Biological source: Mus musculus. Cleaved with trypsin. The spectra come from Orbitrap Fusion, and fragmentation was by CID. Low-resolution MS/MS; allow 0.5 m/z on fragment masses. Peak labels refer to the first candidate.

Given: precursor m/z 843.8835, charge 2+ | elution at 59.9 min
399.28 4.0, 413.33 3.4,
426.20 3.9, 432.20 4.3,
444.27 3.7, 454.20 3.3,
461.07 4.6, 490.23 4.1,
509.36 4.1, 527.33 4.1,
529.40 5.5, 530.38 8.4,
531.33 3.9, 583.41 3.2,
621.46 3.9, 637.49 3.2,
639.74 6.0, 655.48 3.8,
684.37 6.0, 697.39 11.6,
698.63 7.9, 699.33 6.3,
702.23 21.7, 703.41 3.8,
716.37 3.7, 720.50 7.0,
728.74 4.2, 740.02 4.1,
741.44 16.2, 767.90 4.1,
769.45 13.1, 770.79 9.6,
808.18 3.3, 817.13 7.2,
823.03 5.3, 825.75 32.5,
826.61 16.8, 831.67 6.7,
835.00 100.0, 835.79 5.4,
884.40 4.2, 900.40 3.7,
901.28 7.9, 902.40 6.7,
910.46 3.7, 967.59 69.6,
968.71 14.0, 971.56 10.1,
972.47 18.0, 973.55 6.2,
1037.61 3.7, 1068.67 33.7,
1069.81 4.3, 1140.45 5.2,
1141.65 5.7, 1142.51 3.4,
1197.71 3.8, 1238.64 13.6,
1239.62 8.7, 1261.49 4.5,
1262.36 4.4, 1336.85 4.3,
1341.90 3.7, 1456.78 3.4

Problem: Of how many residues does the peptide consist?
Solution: 16 residues.

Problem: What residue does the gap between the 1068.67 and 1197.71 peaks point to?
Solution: Peak-to-peak difference 129.04; matches glutamate (E), residue mass 129.04.

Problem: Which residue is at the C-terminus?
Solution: The residue is lysine (K).

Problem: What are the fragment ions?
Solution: 426.20 [y4] | 741.44 [y7 +PFA] | 967.59 [y9 +PE] | 1068.67 [y10 +T] | 1197.71 [y11 +E] | 1456.78 [y14 +DGS] | 490.23 [b5] | 1261.49 [b12] | 702.23 [b7-H2O] | 835.00 [parent-H2O^2+] | 703.41 [b7-H2O M+1] | 968.71 [y9 M+1] | 1069.81 [y10 M+1] | 1262.36 [b12 M+1]

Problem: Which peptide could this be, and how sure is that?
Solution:
#1 ETDGSETPEPFAAEAK(+8) [99%]

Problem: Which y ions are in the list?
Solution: y4, y7, y9, y10, y11 and y14.

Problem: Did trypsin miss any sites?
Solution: Count: 0.

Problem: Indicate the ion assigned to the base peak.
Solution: m/z: 835.00 | Ion: parent-H2O^2+ | Description: the whole peptide after loss of water

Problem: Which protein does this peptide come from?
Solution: Staphylococcal nuclease domain-containing protein 1 (Snd1, Q78PY7), residues 234 to 249.